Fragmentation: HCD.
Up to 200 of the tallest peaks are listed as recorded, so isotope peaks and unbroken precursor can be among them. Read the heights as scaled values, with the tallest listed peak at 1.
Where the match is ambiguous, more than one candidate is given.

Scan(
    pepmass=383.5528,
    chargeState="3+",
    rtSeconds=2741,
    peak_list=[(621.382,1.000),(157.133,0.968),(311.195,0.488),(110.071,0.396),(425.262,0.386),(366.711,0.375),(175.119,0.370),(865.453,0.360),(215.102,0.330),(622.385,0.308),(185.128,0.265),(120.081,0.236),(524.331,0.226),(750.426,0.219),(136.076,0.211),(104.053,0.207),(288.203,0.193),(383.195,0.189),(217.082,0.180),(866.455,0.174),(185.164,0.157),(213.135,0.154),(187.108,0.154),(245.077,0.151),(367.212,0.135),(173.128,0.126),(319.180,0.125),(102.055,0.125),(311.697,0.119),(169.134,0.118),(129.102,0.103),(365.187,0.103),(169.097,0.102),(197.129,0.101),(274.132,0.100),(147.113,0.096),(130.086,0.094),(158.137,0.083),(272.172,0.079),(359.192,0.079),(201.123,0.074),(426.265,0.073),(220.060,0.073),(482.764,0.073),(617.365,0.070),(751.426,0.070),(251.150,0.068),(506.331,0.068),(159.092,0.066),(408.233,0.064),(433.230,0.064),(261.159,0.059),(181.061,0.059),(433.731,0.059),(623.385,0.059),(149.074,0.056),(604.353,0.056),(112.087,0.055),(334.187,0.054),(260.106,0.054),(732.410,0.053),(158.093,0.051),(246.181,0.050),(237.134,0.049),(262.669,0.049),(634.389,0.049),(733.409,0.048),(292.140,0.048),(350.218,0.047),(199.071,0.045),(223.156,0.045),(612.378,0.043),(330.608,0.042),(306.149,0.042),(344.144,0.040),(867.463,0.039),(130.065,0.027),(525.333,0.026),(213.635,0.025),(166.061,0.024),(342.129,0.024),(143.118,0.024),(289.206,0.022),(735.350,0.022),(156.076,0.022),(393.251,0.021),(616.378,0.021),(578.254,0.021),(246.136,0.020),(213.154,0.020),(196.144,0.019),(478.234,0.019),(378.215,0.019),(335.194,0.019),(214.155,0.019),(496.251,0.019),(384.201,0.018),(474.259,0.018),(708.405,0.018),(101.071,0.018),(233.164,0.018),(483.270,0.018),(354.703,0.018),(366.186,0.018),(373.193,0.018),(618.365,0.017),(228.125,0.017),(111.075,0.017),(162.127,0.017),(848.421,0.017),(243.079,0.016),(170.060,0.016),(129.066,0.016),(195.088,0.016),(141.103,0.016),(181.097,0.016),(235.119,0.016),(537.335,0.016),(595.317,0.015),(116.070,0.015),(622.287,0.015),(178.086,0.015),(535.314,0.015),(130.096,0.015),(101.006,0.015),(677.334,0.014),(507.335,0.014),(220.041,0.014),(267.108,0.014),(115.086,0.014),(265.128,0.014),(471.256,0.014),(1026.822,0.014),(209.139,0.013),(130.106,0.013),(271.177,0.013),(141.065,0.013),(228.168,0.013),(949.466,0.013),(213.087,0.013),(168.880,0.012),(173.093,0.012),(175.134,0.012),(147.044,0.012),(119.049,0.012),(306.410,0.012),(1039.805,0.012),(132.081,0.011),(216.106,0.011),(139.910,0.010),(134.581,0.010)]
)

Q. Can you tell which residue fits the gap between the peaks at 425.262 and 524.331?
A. Observed difference: 99.069. Matching residue: valine (V). Residue mass: 99.068.

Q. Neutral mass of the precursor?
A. 1147.637 Da, which is the difference m/z − 1.00728 multiplied by 3.

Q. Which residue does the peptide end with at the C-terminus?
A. R, arginine.

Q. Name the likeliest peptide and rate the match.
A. ALVDEPVHIR (99%)

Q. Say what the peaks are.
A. y1 175.119, y2 288.203, y3 425.262, y3^2 213.135, y4 524.331, y4^2 262.669, y5 621.382, y5^2 311.195, y6 750.426, y7 865.453, y7^2 433.230, y8^2 482.764, b2 185.128, y1-17 158.093, y2-17 271.177, y3-17 408.233, y5-17 604.353, y6-18 732.410, y6-18^2 366.711, y7-17 848.421, a2 157.133, PV-28 internal 169.134, VD-28 internal 187.108, PV internal 197.129, VH-28 internal 209.139, VD internal 215.102, DE-28 internal 217.082, HI-28 internal 223.156, VH internal 237.134, DE internal 245.077, HI internal 251.150, PVH internal 334.187, DEP internal 342.129, VDE internal 344.144, VHI internal 350.218, immonium E 102.055, immonium H 110.071, immonium R-17 112.087, immonium H+i 111.075, a2+i 158.137, y3^2+i 213.635, VD internal+i 216.106, y2+i 289.206, y5^2+i 311.697, PVH internal+i 335.194, y6-18^2+i 367.212, y3+i 426.265, y7^2+i 433.731, y4+i 525.333, y5+i 622.385, y5+2i 623.385, y6-18+i 733.409, y6+i 751.426, y7+i 866.455, y7+2i 867.463